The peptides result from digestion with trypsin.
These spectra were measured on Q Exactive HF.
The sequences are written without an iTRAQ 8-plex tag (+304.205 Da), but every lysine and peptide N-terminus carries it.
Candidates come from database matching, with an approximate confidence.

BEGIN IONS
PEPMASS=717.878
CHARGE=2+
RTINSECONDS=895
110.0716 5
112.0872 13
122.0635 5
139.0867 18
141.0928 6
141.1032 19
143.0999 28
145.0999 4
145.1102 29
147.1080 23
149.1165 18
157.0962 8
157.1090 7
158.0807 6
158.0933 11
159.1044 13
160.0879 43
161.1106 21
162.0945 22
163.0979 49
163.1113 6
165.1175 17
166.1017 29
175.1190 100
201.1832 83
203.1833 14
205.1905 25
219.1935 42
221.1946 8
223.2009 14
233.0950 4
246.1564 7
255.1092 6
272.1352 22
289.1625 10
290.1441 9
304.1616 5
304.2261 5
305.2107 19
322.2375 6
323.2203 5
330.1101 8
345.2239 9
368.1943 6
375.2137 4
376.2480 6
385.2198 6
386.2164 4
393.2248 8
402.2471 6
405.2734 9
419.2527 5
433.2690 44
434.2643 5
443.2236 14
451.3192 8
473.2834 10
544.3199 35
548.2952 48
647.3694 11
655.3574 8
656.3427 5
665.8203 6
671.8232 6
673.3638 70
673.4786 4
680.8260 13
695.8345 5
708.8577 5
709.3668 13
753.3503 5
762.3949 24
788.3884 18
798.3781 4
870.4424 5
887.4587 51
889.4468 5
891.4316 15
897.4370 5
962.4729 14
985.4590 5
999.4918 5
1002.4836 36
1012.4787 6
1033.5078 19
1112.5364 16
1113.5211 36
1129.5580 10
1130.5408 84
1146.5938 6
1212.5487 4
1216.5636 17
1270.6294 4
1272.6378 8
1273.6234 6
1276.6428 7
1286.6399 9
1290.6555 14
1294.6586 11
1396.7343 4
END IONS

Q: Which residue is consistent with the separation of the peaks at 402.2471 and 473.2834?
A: Gap 71.0363: alanine (A), residue mass 71.0371.

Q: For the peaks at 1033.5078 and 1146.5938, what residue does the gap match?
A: The interval measures 113.0860 and matches leucine or isoleucine (L/I), residue mass 113.0841.

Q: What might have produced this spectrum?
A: QDVDEAALNR
Estimated confidence: very high, 99%

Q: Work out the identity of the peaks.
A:
  175.1190 y1
  673.3638 y6
  887.4587 y8
  548.2952 b2
  433.2690 b1
  1002.4836 y9
  544.3199 y5
  762.3949 b4
  272.1352 y2-NH3
  1033.5078 b7
  305.2107 cleaved tag
  788.3884 y7
  891.4316 b5
  962.4729 b6
  112.0872 immonium R-NH3
  709.3668 p-NH3++
  158.0933 y1-NH3
  647.3694 b3
  289.1625 y2
  473.2834 y4
  1129.5580 b8-NH3
  405.2734 a1
  655.3574 y6-H2O
  157.1090 y1-H2O
  402.2471 y3
  385.2198 y3-NH3
  1146.5938 b8
  656.3427 y6-NH3
  870.4424 y8-NH3
  985.4590 y9-NH3